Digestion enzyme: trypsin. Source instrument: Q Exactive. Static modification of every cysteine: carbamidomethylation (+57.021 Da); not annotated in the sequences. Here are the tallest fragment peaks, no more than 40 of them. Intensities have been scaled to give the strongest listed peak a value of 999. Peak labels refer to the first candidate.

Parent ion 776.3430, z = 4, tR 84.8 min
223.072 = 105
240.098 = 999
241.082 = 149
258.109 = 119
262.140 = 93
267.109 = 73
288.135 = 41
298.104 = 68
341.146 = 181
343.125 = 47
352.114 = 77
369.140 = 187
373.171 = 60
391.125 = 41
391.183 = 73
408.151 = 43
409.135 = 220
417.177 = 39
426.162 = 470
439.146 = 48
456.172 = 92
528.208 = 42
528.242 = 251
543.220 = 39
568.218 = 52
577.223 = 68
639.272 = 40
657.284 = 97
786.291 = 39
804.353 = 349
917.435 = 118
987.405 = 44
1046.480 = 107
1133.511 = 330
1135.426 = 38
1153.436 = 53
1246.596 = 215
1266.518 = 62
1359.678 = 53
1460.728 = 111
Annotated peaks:
262.140	y2 +DK
391.183	y3 +E
528.242	y4 +H
657.284	y5 +E
804.353	y6 +F
917.435	y7 +I
1046.480	y8 +E
1133.511	y9 +S
1246.596	y10 +L
1359.678	y11 +I
1460.728	y12 +T
258.109	b2 +EQ
373.171	y3-18
639.272	y5-18
240.098	b2-18
241.082	b2-17
369.140	b3-18
426.162	b4-18
267.109	int HE
341.146	int PNE
456.172	int PNED
543.220	int FEHE
Assignment: EQEGFPNEDESNHETILSEIFEHEDK
How sure: 90%
Modifications: none
Molecular formula: C132H192N34O53
Precursor error: +1.8 ppm
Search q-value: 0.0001